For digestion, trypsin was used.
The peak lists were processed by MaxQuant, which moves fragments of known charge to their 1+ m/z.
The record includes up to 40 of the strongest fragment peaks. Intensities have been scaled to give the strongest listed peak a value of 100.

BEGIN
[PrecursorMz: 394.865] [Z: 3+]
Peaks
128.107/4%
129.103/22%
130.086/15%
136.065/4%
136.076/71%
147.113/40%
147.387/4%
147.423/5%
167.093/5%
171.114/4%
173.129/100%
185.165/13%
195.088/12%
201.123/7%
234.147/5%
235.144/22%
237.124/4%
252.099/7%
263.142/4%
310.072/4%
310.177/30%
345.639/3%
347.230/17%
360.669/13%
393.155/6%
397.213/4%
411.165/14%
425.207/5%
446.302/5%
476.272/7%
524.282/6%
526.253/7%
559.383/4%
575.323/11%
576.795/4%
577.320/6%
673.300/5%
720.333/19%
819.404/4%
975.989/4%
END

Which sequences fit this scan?
SLYVGHTDYK (confidence 0.99)

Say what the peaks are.
- y(1)-H2O, 129.103
- y(1)-NH3, 130.086
- imm Y, 136.076
- y(1), 147.113
- int GH-CO, 167.093
- a(2), 173.129
- int GH, 195.088
- b(2), 201.123
- int YV-CO, 235.144
- int YV, 263.142
- y(2), 310.177
- y(6)^2+, 360.669
- int GHTD, 411.165
- y(3), 425.207
- y(4), 526.253
- y(6), 720.333
- y(7), 819.404

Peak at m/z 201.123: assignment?
The signal at m/z 201.123 corresponds to b(2), namely the first 2 residues (SL), charge 1+.

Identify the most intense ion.
m/z 173.129 is labelled a(2), which refers to the first 2 residues (SL), charge 1+, minus CO.